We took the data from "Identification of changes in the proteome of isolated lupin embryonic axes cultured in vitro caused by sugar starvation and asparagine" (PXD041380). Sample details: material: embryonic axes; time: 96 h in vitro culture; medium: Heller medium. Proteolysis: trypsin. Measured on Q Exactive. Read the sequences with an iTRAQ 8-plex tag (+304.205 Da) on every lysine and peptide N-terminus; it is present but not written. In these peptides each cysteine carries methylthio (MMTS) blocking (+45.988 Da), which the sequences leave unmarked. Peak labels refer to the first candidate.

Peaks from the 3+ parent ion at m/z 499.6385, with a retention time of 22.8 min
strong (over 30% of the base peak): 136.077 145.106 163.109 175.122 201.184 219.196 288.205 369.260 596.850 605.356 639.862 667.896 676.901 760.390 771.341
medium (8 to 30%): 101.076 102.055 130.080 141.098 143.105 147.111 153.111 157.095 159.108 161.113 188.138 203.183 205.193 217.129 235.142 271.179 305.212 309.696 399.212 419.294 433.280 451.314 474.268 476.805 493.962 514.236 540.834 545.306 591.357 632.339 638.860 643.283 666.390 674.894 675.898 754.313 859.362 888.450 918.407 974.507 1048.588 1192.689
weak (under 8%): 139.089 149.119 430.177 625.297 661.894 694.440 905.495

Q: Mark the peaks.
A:
y1 +R 175.122
y2 +L 288.205
y4 +GE 474.268
y5 +A 545.306
y6 +S 632.339
y7 +Q 760.390
b1++ +K 369.260
b3++ +QS 476.805
b5++ +AG 540.834
b6++ +E 605.356
b7++ +L 661.894
y2-NH3 271.179
b6-NH3 1192.689
b6-NH3++ 596.850
prec-NH3+++ 493.962
imm E 102.055
cleaved tag 305.212

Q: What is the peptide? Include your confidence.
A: KQSAGELR
ID confidence: 99%

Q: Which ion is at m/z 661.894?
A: The m/z 661.894 peak is b7++, meaning the first 7 residues (KQSAGEL), charge 2+.

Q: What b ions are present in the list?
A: b1, b3, b5, b6 and b7.

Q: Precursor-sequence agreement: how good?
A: Taking 499.6383 as the calculated m/z, the error equals +0.3 ppm.

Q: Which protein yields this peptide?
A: Putative aminoacyltransferase, E1 ubiquitin-activating enzyme (Lalb_Chr05g0227681, A0A6A4QM79, Lupinus albus), residues 26 to 33 (not unique: other genes encoding it, 5).